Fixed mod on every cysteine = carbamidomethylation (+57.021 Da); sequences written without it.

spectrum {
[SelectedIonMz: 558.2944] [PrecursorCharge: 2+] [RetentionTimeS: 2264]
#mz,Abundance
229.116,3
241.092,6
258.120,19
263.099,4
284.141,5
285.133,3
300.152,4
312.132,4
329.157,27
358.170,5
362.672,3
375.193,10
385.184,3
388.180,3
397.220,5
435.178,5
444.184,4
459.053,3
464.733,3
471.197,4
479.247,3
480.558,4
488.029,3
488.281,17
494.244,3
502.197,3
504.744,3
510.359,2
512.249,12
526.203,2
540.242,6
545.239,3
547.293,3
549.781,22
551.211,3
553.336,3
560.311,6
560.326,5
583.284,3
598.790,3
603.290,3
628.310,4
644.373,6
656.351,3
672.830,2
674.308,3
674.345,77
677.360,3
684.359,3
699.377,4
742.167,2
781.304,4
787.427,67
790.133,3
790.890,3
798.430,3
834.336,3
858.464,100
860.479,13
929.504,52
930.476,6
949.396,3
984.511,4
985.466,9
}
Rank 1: WAALDAIAER
Conf.: 99%
Not ruled out: -
Modifications: none | Calculated mass: 1114.5771 Da | Mass error: -2.6 ppm | Matched intensity: 67% | Cleavages seen: 6 of 9 | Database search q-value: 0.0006 | Source protein: Non-specific DNA-binding protein Dps/iron-binding ferritin-like antioxidant protein/ferroxidase (CCNA_02966, A0A0H3CBW7) | Location: 62-71 | Protein's organism: Caulobacter vibrioides | Measured neutral mass: 1114.574 Da | Specificity: one end was not made by the enzyme | Stretches of unproven order: D5-A6, A8-R10
Explained peaks: internal LD (229.116), b2 (258.120), internal ALD (300.152), b3 (329.157), y3-NH3 (358.170), y3 (375.193), y4 (488.281), parent-NH3²⁺ (549.781), b6 (628.310), y6 (674.345), y7 (787.427), y8 (858.464), y9 (929.504)

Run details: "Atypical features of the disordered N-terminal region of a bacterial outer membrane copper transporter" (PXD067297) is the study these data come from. The biological material was derived from Caulobacter vibrioides NA1000. Conditions of this sample: strain: NA1000; medium: PYE. Proteolysis: trypsin. Mass spectrometer used: timsTOF Pro.